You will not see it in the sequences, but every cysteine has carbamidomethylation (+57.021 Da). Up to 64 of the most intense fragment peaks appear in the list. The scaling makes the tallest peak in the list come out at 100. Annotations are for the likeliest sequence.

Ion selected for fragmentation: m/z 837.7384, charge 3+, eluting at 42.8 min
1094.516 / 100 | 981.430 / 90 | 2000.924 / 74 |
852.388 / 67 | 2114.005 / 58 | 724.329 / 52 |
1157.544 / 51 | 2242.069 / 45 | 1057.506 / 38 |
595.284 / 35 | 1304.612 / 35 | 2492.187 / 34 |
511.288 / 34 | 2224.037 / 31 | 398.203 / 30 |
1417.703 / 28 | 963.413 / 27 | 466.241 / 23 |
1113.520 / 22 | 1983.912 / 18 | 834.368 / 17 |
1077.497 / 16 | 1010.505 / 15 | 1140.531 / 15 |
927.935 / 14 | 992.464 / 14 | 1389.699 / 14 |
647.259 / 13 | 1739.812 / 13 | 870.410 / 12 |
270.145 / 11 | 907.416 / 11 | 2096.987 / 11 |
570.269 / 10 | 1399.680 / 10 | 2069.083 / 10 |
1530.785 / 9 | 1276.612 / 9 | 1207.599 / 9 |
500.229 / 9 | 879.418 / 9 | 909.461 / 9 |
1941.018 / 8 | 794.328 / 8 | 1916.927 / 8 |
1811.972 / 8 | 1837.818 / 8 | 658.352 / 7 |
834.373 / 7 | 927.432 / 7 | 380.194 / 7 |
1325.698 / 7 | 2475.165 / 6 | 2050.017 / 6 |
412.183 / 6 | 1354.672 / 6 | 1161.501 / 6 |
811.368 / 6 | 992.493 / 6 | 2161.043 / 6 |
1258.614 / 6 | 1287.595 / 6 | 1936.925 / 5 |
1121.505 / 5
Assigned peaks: 270.145 = b2; 380.194 = b3-H2O; 398.203 = b3; 466.241 = y3; 500.229 = FNHT internal; 511.288 = b4; 570.269 = b9-H2O²⁺; 595.284 = y4; 658.352 = b5; 724.329 = y5; 834.373 = y6-H2O; 852.388 = y6; 870.410 = y13²⁺; 909.461 = b7; 927.432 = y14²⁺; 927.935 = y14²⁺ M+1; 963.413 = y7-H2O; 981.430 = y7; 992.493 = b8-H2O; 1010.505 = b8; 1057.506 = y16²⁺; 1077.497 = y8-NH3; 1094.516 = y8; 1157.544 = b9; 1207.599 = y9; 1276.612 = a10; 1287.595 = b10-NH3; 1304.612 = b10; 1354.672 = y10; 1389.699 = a11; 1399.680 = b11-H2O; 1417.703 = b11; 1530.785 = b12; 1739.812 = y13; 1916.927 = b15; 1936.925 = y15-CH4SO; 1983.912 = y15-NH3; 2000.924 = y15; 2050.017 = y16-CH4SO; 2096.987 = y16-NH3; 2114.005 = y16; 2224.037 = y17-H2O; 2242.069 = y17
Ranking: {"[+27.9949]-LQQLFNHTM[+15.9949]FILEQEEYQR": "likely"}
Neutral mass: 2510.193 Da

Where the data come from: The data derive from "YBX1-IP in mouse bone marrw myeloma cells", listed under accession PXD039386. The sample originates from Mus musculus. Experimental condition: material: bone marrow myeloma cells; treatment: immunoprecipitation with anti-YBX1 antibody; extract: YBX1 immunoprecipitate, in-gel trypsin digest. Enzymatic digestion was performed using trypsin. Run on Q Exactive HF, fragmented with CID.